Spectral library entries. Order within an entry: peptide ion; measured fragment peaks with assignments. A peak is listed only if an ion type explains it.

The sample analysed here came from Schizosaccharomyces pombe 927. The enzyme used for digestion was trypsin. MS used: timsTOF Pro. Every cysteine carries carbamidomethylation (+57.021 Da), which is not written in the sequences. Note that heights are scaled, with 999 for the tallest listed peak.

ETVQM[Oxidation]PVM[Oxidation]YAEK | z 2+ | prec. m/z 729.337
  276.099 44 [int(QM[Oxidation])]
  312.153 87 [b3-H2O]
  329.182 47 [y3-H2O]
  330.168 39 [b3]
  344.161 88 [int(M[Oxidation]PV)]
  347.191 122 [y3]
  440.213 117 [b4-H2O]
  458.225 90 [b4]
  507.227 64 [int(PVM[Oxidation]Y)]
  510.256 117 [y4]
  578.264 69 [int(PVM[Oxidation]YA)]
  587.253 115 [b5-H2O]
  593.294 42 [y5-CH4SO]
  605.258 92 [b5]
  657.293 149 [y5]
  707.307 78 [int(PVM[Oxidation]YAE)]
  789.413 370 [y7-CH4SO]
  853.411 999 [y7]
  936.452 174 [y8-CH4SO]
  1000.450 263 [y8]
  1047.484 158 [b9-CH4SO]
  1064.508 52 [y9-CH4SO]
  1110.494 160 [y9-H2O]
  1111.481 71 [b9]
  1128.508 196 [y9]
  1457.660 52 [precursor]
Est. probability: 0.99

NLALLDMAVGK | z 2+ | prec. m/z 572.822
  374.238 150 [y4]
  413.238 458 [int(ALLD)]
  525.345 102 [b5]
  620.306 388 [y6]
  733.391 999 [y7]
  828.470 107 [y8-H2O]
  846.475 982 [y8]
  917.524 550 [y9]
Est. probability: 0.99

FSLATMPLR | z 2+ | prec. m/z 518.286
  207.112 45 [a2]
  217.095 60 [b2-H2O]
  330.183 30 [b3-H2O]
  368.234 131 [y3-NH3]
  499.271 81 [y4-NH3]
  516.297 288 [y4]
  617.341 757 [y5]
  688.381 999 [y6]
  801.464 561 [y7]
  871.477 73 [y8-NH3]
  888.503 420 [y8]
Est. probability: 0.99